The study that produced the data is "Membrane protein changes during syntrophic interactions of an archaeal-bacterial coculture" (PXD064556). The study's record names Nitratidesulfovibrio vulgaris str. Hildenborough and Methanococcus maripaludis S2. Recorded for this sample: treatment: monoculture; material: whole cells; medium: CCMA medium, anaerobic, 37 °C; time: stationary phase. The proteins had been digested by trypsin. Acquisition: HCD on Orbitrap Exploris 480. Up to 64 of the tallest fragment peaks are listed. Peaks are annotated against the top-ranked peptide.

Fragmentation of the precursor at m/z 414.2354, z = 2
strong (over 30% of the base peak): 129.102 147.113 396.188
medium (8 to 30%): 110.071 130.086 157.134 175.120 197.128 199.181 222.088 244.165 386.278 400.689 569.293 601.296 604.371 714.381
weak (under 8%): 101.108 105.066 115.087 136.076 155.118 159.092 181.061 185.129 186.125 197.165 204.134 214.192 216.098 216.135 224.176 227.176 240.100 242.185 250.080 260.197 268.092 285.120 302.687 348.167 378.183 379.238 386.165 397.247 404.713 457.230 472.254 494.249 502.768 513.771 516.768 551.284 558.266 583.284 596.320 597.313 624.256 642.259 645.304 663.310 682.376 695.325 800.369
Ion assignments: y1+ 147.11 | y2+ 244.17 | y4+ 472.25 | y5+ 601.30 | y6+ 714.38 | b2+ 227.18 | y1-H2O+ 129.10 | y1-NH3+ 130.09 | y5-H2O+ 583.28 | a2+ 199.18 | immonium K 101.11
Peptide matches:
1) LIENNPK (near certain)
Modified residues: none
Molecular formula: C36H62N10O12
Monoisotopic mass: 826.4549 Da
Error: +1.7 ppm
Taxon: Methanococcus maripaludis
Neutral mass: 826.456 Da
Specificity: one end was not made by the enzyme